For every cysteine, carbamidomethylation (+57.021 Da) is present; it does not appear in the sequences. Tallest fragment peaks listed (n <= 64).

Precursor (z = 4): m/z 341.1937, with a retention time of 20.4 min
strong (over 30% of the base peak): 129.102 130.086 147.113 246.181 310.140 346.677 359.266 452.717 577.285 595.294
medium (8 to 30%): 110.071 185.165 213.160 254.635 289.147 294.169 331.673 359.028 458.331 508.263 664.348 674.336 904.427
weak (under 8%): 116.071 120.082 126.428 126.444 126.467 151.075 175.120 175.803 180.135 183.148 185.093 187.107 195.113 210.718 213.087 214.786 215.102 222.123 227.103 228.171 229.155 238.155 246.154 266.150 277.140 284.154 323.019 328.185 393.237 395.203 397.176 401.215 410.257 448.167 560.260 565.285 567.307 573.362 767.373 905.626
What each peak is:
m/z 147.113: y1 +K
m/z 246.181: y2 +V
m/z 359.266: y3 +L
m/z 180.135: y3(2+)
m/z 458.331: y4 +V
m/z 573.362: y5 +D
m/z 294.169: b2 +HR
m/z 393.237: b3 +V
m/z 508.263: b4 +D
m/z 254.635: b4(2+)
m/z 595.294: b5 +S
m/z 346.677: b6(2+) +P
m/z 395.203: b7(2+) +P
m/z 904.427: b8 +D
m/z 452.717: b8(2+)
m/z 129.102: y1-18
m/z 130.086: y1-17
m/z 228.171: y2-18
m/z 229.155: y2-17
m/z 277.140: b2-17
m/z 577.285: b5-18
m/z 289.147: b5-18(2+)
m/z 674.336: b6-18
m/z 185.093: internal SP
m/z 185.165: internal VL-28
m/z 187.107: internal VD-28
m/z 195.113: internal PP
m/z 213.087: internal PD
m/z 213.160: internal VL
m/z 215.102: internal VD
m/z 310.140: internal PPD
m/z 328.185: internal DVL
m/z 110.071: imm. H
Top hit: HRVDSPPDVLVK (prob. 99%)
Modified residues: none | Elemental formula: C60H100N18O18 | Explained intensity: 86% | Cleavages seen: 10 of 11 | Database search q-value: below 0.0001 | Protein match: Uncharacterized protein (SMACR_00628, A0A8S8ZR78) | Location: 137-148 | Species: Sordaria macrospora | Precursor neutral mass: 1360.746 Da | Order taken from the database: H1-R2

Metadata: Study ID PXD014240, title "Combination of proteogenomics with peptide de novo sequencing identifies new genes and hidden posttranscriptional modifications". This sample is of Sordaria macrospora origin. Recorded for this sample: strain: R19027 (wild type); genotype: wild type; genome: PRJNA391581; material: mycelium; time: 7 days; medium: BMM liquid medium; method: trypsin digestion, pH 8. Enzyme: trypsin.